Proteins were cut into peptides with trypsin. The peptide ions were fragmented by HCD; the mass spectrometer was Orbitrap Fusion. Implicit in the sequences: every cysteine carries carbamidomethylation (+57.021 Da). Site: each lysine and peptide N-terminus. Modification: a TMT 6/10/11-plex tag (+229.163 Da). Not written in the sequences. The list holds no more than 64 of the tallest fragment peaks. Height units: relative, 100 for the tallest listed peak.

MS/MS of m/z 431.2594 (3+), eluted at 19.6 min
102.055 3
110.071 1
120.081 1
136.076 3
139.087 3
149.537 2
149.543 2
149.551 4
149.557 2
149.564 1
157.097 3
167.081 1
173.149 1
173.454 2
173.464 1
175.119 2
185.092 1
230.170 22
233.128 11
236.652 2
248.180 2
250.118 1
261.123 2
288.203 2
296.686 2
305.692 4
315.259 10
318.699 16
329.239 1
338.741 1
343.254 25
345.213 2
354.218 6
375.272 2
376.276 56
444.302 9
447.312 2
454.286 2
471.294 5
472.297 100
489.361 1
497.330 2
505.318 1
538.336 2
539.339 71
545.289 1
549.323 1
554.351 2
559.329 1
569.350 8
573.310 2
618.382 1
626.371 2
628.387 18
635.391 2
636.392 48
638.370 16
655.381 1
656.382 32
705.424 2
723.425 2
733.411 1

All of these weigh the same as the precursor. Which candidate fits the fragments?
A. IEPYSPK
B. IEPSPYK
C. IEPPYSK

B, which is IEPSPYK. Counting the matched b and y ions gives 5 for A, 9 for B and 6 for C.

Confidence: 0.99
Peak labels: 102.055 immonium E | 136.076 immonium Y | 157.097 internal-PS-CO | 167.081 internal-PS-H2O | 185.092 internal-PS | 230.170 cleaved tag | 233.128 internal-PY-CO | 261.123 internal-PY | 315.259 a1 | 318.699 y3++ | 343.254 b1 | 376.276 y1 | 444.302 a2 | 454.286 b2-H2O | 472.297 b2 | 539.339 y2 | 569.350 b3 | 618.382 y3-H2O | 628.387 a4 | 636.392 y3 | 638.370 b4-H2O | 656.382 b4 | 723.425 y4